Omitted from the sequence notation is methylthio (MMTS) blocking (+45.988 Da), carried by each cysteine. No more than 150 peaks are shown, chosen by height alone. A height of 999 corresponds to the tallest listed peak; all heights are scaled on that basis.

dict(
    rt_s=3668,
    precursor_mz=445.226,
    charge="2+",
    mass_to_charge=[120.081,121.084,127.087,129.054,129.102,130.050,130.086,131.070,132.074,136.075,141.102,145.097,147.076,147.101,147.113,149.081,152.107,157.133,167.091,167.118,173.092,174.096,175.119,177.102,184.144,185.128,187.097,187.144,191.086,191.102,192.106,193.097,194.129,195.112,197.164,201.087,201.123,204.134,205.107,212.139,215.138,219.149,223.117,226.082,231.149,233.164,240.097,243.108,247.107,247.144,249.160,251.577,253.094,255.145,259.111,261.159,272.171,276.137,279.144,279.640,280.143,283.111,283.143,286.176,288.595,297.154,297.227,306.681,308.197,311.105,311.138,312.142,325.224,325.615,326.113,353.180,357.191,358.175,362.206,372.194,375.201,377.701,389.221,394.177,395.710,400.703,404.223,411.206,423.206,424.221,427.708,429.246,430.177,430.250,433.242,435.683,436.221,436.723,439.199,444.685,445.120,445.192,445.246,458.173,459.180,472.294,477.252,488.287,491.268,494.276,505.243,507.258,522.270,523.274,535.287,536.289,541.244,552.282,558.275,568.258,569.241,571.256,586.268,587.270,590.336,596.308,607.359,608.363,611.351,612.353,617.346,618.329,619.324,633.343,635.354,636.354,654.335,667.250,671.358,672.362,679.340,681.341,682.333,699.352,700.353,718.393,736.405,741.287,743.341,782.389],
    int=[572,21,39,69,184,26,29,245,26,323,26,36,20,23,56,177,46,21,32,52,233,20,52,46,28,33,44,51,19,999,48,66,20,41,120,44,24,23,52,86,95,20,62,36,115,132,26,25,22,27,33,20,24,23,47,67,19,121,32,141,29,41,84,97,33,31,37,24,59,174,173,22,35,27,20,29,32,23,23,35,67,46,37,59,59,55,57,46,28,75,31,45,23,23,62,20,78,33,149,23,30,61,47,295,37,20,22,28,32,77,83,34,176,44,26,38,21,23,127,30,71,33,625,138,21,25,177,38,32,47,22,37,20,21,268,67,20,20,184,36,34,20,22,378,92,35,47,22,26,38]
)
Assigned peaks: 191.102 (y2); 586.268 (b4); 120.081 (Imm-F); 699.352 (b5); 136.075 (Imm-Y); 458.173 (M[+15.9949]YF internal); 635.354 (b5-CH4SO); 173.092 (y2-H2O); 671.358 (a5); 522.270 (b4-CH4SO); 311.105 (M[+15.9949]Y internal); 311.138 (YF internal); 439.199 (b3); 587.270 (b4 iso1); 233.164 (FL-CO internal); 558.275 (a4); 276.137 (b2); 286.176 (y3-H2O); 215.138 (LT internal); 700.353 (b5 iso1); 212.139 (b2-CH4SO); 283.143 (YF-CO internal); 436.221 (precursor-H2O^2+); 424.221 (YFL internal); 569.241 (b4-NH3); 261.159 (FL internal); 375.201 (b3-CH4SO); 636.354 (b5-CH4SO iso1); 433.242 (y4-H2O); 400.703 (b6^2+); 187.144 (LT-CO internal); 192.106 (y2 iso1); 736.405 (b6-CH4SO); 259.111 (b2-NH3); 411.206 (a3); 523.274 (b4-CH4SO iso1); 283.111 (M[+15.9949]Y-CO internal); 782.389 (b6-H2O); 459.180 (M[+15.9949]YF internal iso1); 672.362 (a5 iso1); 571.256 (M[+15.9949]YFL internal); 436.723 (precursor-H2O^2+ iso1); 568.258 (b4-H2O); 743.341 (y6-H2O); 596.308 (y5-H2O); 362.206 (FLT internal); 312.142 (YF internal iso1); 121.084 (Imm-F iso1); 174.096 (y2-H2O iso1); 681.341 (b5-H2O)
Possible sequences: {"KM[+15.9949]YFLTA": "confident, 98%"}
Mods: oxidation on M2 | Elemental formula: C42H64N8O11S | Calculated monoisotopic mass: 888.4415 Da | Share of listed intensity explained: 61% | Bonds covered: 5 of 6 | Cleavage: one end was not made by the enzyme | Residues whose order the peaks leave open: K1-M2

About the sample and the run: This one is from Marchantia polymorpha. The peptides come from proteins digested with trypsin. Mass spectrometer: Orbitrap Exploris 480. Fragmentation method: HCD.